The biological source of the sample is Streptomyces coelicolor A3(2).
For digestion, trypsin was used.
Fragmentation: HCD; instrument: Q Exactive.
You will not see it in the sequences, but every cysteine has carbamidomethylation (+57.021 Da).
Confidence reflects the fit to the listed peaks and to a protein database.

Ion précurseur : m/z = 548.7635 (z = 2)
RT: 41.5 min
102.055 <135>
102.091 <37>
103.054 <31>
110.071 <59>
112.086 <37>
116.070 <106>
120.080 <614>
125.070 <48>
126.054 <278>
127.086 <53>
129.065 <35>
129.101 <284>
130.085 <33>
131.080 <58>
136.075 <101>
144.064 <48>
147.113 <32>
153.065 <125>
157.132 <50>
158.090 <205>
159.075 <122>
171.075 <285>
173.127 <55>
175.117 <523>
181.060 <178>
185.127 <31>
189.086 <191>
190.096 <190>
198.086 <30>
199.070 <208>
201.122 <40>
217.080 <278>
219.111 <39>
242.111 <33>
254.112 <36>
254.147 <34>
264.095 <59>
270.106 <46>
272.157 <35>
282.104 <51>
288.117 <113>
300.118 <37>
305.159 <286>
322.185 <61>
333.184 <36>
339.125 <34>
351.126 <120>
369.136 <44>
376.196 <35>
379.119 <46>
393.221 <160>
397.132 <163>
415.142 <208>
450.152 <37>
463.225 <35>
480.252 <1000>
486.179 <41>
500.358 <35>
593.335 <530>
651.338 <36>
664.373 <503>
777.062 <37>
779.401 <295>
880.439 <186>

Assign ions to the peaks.
y1 +R 175.117 | y2 +F 322.185 | y3 +A 393.221 | y4 +S 480.252 | y5 +L 593.335 | y6 +A 664.373 | y7 +D 779.401 | y8 +T 880.439 | b2 +ES 217.080 | y1-NH3 158.090 | y2-NH3 305.159 | y3-NH3 376.196 | y4-NH3 463.225 | b2-H2O 199.070 | b3-H2O 300.118 | b4-H2O 415.142 | b5-H2O 486.179 | a1 102.055 | a2 189.086 | int. SA-CO 131.080 | int. AL-CO 157.132 | int. SA 159.075 | int. LS-CO 173.127 | int. AL 185.127 | int. LS 201.122 | int. AF 219.111 | int. ALS-H2O 254.147 | int. TDA-H2O 270.106 | int. ALS 272.157 | int. TDA 288.117 | imm. R-NH3 112.086 | imm. F 120.080

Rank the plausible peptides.
ESTDALSAFR
How sure: 99%

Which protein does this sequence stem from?
Acyltransferase (SCO5558, Q9ZBS1), residues 96 to 105.

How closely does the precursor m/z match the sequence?
The error is -6.6 ppm, given a calculated m/z of 548.7671.

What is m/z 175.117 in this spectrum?
m/z 175.117: y1, the last residue (R), charge 1+.